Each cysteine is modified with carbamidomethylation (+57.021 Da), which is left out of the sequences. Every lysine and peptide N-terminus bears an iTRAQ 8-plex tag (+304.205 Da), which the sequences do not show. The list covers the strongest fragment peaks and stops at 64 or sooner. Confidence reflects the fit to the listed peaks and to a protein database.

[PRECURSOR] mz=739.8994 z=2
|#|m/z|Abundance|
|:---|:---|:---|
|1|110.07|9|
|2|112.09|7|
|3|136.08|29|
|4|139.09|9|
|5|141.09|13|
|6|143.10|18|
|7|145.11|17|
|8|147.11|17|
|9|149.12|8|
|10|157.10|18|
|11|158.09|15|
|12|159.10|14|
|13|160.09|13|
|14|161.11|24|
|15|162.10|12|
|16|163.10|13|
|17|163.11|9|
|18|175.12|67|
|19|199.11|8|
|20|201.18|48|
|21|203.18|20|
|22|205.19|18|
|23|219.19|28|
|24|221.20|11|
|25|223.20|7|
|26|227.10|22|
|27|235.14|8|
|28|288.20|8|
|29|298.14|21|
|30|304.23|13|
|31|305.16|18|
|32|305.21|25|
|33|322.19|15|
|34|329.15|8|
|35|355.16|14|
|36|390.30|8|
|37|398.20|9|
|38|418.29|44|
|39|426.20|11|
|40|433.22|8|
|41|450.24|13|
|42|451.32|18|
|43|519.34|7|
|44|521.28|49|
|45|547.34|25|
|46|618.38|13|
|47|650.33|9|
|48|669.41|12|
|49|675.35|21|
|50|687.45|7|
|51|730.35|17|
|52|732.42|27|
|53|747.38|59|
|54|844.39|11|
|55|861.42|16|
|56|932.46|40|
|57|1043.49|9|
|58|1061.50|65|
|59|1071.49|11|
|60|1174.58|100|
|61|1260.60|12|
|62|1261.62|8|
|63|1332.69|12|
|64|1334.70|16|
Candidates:
- IEANPEAGAFR (near certain)
Modifications: only the fixed ones | Calculated monoisotopic mass: 1477.7832 Da | Error: +0.7 ppm | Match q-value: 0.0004 | Taxon: Phaeodactylum tricornutum | Observed mass: 1477.784 Da
Fragment matches: y1 at 175.12, y2 at 322.19, y4 at 450.24, y5 at 521.28, y6 at 650.33, y7 at 747.38, y8 at 861.42, y9 at 932.46, y10 at 1061.50, b1 at 418.29, b2 at 547.34, b3 at 618.38, b4 at 732.42, y1-NH3 at 158.09, y2-NH3 at 305.16, y4-NH3 at 433.22, y7-NH3 at 730.35, y8-NH3 at 844.39, y10-H2O at 1043.49, a1 at 390.30, a2 at 519.34, PE-CO internal at 199.11, PE internal at 227.10, PEA internal at 298.14, PEAG internal at 355.16, PEAGA internal at 426.20, imm R-NH3 at 112.09, intact tag at 305.21

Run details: The sample is from Phaeodactylum tricornutum. Digestion: trypsin. Acquisition was done on LTQ Orbitrap Velos.